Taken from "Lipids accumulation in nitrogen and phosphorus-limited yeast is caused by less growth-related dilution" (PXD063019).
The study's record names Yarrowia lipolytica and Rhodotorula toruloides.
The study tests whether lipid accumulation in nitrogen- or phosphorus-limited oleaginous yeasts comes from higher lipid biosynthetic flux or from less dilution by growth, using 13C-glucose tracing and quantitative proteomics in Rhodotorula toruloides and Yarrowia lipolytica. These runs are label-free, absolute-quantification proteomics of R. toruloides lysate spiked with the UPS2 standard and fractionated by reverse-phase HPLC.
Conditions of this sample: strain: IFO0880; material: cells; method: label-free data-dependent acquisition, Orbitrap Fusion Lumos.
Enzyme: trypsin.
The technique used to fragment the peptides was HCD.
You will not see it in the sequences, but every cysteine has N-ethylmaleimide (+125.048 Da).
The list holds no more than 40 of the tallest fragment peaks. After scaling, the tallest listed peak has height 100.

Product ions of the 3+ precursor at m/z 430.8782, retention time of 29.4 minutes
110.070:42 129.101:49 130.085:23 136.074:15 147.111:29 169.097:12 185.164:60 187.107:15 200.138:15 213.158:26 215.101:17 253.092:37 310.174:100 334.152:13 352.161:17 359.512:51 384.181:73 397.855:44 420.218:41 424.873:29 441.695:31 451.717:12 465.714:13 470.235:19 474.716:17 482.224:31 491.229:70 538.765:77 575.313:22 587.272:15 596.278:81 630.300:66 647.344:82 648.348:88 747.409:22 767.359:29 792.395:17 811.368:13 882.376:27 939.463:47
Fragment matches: 147.111: y(1) +K, 310.174: y(2) +Y, 792.395: y(6), 939.463: y(7) +F, 470.235: y(7)^2, 538.765: y(8)^2 +H, 359.512: y(8)^3, 596.278: y(9)^2 +D, 397.855: y(9)^3, 215.101: b(2) +VD, 352.161: b(3) +H, 491.229: b(8)^2, 129.101: y(1)-H2O, 130.085: y(1)-NH3, 587.272: y(9)-H2O^2, 334.152: b(3)-H2O, 482.224: b(8)-H2O^2, 187.107: a(2), 424.873: prec-H2O^3, 253.092: int. DH, 110.070: imm(H), 136.074: imm(Y)
Best candidate: VDHFNRPDYK (0.99)
Monoisotopic mass: 1289.6153 Da
Mass error: -1.9 ppm
Matched intensity: 56%
Bonds covered: 6 of 9
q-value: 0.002
From protein: BY PROTMAP: gi|472588457|gb|EMS25929.1| CRAL/TRIO domain-containing protein [Rhodosporidium toruloides NP11] gi|647396249|emb|CDR38273.1| RHTO0S03e07294g1_1 [Rhodosporidium toruloides] (FGENESH: predicted gene_1.565, A0A0K3C4X5)
Position in protein: 50-59
Observed mass: 1289.613 Da
Order not fixed by the main ion series: N5-D8